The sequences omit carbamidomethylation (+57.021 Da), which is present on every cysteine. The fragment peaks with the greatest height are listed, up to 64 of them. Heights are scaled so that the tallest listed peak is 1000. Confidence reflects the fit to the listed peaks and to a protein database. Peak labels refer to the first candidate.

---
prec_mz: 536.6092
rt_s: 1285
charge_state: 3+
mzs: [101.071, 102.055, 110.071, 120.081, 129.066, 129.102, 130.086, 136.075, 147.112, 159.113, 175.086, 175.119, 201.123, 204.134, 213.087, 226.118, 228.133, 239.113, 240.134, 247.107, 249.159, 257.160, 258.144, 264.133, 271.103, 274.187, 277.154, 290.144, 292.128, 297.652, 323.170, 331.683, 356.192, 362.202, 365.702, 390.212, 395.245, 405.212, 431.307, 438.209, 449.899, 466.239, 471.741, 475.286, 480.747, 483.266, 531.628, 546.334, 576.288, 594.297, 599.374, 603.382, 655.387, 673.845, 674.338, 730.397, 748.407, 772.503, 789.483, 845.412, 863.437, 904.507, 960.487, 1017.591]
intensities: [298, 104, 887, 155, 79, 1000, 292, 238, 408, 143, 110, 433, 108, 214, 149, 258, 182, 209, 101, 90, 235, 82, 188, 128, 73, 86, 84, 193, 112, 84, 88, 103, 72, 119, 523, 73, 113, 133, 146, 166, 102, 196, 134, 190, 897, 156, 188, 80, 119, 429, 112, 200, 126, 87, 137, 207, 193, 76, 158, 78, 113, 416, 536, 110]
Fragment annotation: 175.119: y1+, 431.307: y3+, 546.334: y4+, 748.407: y5+, 863.437: y6+, 960.487: y7+, 480.747: y7++, 730.397: y5-H2O+, 365.702: y5-H2O++, 471.741: y7-H2O++, 673.845: y10-H2O++, 674.338: y10-NH3++, 226.118: b3-H2O+, 405.212: QYL internal, 101.071: imm(Q), 136.075: imm(Y)
Best candidate: GSVQYLPDW(ox)DKKR
How sure: 0.90
Modifications: oxidation on W9 | Elemental formula: C72H110N20O22 | Monoisotopic mass: 1606.8104 Da | Mass error: -2.8 ppm | Intensity explained: 33% | Bonds covered: 6 of 12 | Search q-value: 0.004 | Measured neutral mass: 1606.806 Da | Residues the ladder does not order: G1-L6

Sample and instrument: The proteins were cleaved with trypsin. MS used: Q Exactive HF-X.